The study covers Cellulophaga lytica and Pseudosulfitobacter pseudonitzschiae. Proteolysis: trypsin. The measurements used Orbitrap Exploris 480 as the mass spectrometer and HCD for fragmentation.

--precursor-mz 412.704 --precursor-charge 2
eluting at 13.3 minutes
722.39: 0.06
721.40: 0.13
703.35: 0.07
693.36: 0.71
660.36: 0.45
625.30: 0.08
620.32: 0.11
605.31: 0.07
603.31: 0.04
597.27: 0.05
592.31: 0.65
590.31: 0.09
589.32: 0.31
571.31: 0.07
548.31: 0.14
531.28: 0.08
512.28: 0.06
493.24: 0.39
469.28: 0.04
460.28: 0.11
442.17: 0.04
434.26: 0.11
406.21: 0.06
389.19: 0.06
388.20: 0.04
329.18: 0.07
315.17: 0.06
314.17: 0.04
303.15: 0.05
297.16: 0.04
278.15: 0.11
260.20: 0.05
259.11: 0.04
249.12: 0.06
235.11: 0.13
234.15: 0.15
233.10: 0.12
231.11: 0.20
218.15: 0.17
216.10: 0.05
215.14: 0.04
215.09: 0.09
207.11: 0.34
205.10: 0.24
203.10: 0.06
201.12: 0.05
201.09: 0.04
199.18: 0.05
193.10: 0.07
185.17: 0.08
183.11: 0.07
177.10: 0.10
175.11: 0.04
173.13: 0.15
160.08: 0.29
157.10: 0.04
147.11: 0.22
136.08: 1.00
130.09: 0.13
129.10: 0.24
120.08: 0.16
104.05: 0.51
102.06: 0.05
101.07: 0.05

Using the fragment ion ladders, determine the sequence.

The precursor has m/z 412.704 and charge 2+, which gives a neutral mass of 823.393 Da.

y-ion series, C-terminus onward, starting at 19.018 (water plus a proton):
y1 147.11: +128.09 = K
y2 278.15: +131.04 = M
y3 406.21: +128.06 = Q
y4 493.24: +87.03 = S
y5 592.31: +99.07 = V
y6 693.36: +101.05 = T
Delta mass, final y ion to intact peptide (MH+): 131.04 = M

The matched peptide reads MTVSQMK and has a calculated mass of 823.393 Da.

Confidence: 0.99
Peak labels: y6 = 693.36, y5 = 592.31, imm. M = 104.05, y4 = 493.24, a2 = 205.10, y1-H2O = 129.10, y1 = 147.11, y1-NH3 = 130.09, b2 = 233.10, y2 = 278.15, b2-H2O = 215.09, internal VSQ = 315.17, y3-NH3 = 389.19, y3 = 406.21, imm. Q = 101.07, internal VSQ-H2O = 297.16